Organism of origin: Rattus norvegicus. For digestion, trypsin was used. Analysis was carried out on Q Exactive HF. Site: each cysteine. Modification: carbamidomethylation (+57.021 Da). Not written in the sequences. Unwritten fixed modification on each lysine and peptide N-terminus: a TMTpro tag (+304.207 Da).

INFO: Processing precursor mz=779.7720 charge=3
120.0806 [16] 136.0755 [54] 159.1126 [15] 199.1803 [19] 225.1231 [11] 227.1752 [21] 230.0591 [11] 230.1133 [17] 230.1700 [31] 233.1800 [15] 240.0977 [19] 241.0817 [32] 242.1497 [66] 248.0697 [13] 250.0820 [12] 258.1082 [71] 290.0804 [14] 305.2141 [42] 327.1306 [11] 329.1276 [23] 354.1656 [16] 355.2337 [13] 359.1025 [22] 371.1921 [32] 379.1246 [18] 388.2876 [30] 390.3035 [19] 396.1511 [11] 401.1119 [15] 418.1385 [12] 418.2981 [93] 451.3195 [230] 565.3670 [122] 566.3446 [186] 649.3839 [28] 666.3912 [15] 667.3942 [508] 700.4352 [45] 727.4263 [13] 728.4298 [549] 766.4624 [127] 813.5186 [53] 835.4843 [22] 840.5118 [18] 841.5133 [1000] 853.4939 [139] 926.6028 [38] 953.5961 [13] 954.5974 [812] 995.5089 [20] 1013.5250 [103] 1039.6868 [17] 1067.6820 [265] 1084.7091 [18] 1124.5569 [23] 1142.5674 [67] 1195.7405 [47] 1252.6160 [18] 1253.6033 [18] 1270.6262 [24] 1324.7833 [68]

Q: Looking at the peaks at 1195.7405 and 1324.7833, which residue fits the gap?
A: A residue mass of 129.0426, that of glutamate (E), matches the observed gap of 129.0428.

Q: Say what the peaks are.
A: y1+ +K 451.3195, y2+ +D 566.3446, y3+ +T 667.3942, y4+ +V 766.4624, y5+ +S 853.4939, y6+ +C 1013.5250, y7+ +E 1142.5674, y8+ +Q 1270.6262, b1+ +L 418.2981, b2+ +F 565.3670, b3+ +Y 728.4298, b4+ +L 841.5133, b5+ +L 954.5974, b6+ +L 1067.6820, b7+ +Q 1195.7405, b8+ +E 1324.7833, y3-H2O+ 649.3839, y5-H2O+ 835.4843, y6-H2O+ 995.5089, y7-H2O+ 1124.5569, y8-H2O+ 1252.6160, y8-NH3+ 1253.6033, a1+ 390.3035, a3+ 700.4352, a4+ 813.5186, a5+ 926.6028, a6+ 1039.6868, int(LL-CO) 199.1803, int(LL) 227.1752, int(CS-H2O) 230.0591, int(QE-CO) 230.1133, int(QE-H2O) 240.0977, int(LQ) 242.1497, int(CS) 248.0697, int(QE) 258.1082, int(EC) 290.0804, int(LLQ) 355.2337, int(LQE) 371.1921, int(QEC) 418.1385, immonium F 120.0806, immonium Y 136.0755, whole tag 305.2141

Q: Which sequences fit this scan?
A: LFYLLLQECSVTDK [near certain]

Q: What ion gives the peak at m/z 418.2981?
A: That's b1+ at m/z 418.2981, in other words the first residue (L), charge 1+.